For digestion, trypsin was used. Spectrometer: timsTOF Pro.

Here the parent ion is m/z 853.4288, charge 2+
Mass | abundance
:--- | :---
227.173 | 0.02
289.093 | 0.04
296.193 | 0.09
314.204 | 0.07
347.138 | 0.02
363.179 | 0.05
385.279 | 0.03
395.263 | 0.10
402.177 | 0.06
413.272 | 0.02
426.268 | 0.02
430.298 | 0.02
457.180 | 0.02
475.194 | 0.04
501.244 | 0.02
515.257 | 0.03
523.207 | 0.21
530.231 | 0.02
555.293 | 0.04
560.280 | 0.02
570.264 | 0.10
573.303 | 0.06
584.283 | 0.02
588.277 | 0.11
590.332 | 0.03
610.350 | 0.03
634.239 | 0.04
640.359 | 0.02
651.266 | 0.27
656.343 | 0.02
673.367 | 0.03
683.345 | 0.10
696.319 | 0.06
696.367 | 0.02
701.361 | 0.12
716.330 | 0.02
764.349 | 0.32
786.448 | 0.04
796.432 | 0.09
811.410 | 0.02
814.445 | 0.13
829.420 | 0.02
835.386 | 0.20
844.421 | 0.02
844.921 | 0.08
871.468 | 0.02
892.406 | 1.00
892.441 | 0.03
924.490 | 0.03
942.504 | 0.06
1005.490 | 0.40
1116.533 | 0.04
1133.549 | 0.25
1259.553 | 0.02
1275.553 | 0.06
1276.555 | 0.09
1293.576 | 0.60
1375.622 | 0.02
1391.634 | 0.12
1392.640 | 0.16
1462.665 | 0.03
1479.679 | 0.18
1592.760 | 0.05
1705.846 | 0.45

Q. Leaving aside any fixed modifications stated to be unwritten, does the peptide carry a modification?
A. Yes (carbamidomethylation on C5 and carbamidomethylation on C12).

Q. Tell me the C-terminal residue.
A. Arginine (R).

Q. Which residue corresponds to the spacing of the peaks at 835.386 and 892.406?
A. Subtraction gives 57.020, which matches the residue mass of glycine (G) (57.021).

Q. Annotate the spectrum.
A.
363.179: y3 +MGR
523.207: y4 +C(cam)
651.266: y5 +Q
764.349: y6 +L
835.386: y7 +A
892.406: y8 +G
1005.490: y9 +L
1133.549: y10 +Q
1293.576: y11 +C(cam)
1392.640: y12 +V
1479.679: y13 +S
1592.760: y14 +L
227.173: b2 +LL
314.204: b3 +S
413.272: b4 +V
573.303: b5 +C(cam)
701.361: b6 +Q
814.445: b7 +L
871.468: b8 +G
942.504: b9 +A
634.239: y5-NH3
1276.555: y11-NH3
1375.622: y12-NH3
296.193: b3-H2O
395.263: b4-H2O
555.293: b5-H2O
683.345: b6-H2O
796.432: b7-H2O
924.490: b9-H2O
385.279: a4
673.367: a6
786.448: a7
844.421: precursor-H2O++
1705.846: precursor
289.093: int C(cam)Q
347.138: int SVC(cam)
402.177: int C(cam)QL
475.194: int SVC(cam)Q
501.244: int VC(cam)QL

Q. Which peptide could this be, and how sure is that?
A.
#1 LLSVC(cam)QLGALQC(cam)MGR: confident, 99%

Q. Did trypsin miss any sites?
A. No missed sites.

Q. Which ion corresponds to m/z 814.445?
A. m/z 814.445 is due to b7, that is, the first 7 residues (LLSVCQL), charge 1+.

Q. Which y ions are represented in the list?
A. y3, y4, y5, y6, y7, y8, y9, y10, y11, y12, y13 and y14.